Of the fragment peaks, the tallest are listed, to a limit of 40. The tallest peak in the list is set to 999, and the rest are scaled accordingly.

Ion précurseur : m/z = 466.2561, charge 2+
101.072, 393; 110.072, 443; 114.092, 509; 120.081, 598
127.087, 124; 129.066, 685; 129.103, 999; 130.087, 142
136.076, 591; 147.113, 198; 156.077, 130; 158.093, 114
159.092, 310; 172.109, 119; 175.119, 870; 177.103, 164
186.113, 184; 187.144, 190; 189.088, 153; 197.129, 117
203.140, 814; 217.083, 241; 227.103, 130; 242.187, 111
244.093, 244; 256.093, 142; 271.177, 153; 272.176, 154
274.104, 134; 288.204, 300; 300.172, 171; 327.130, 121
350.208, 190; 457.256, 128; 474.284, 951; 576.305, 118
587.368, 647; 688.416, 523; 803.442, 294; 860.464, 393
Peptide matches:
1. AGDTLWLR (99%)
Mass error: +5.7 ppm | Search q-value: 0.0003 | Source protein: FERM domain containing kindlin 3 (FERMT3, A0A5F5PTW4) | Taxon: Equus caballus | Residues the ladder does not order: none
Interpreted peaks: 474.28 y3 | 175.12 y1 | 129.07 b2 | 587.37 y4 | 688.42 y5 | 101.07 a2 | 860.46 y7 | 159.09 imm. W | 288.20 y2 | 803.44 y6 | 244.09 b3 | 217.08 internal DT | 300.17 internal LW | 272.18 internal LW-CO | 189.09 internal DT-CO | 271.18 y2-NH3 | 256.09 internal GDT-H2O | 274.10 internal GDT | 327.13 b4-H2O | 158.09 y1-NH3

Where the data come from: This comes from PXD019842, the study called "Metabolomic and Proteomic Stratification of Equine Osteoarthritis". Biological source: Equus caballus. The sample: material: synovial fluid; extract: ProteoMiner depleted. The protease used was trypsin. Note that the instrument was Q Exactive.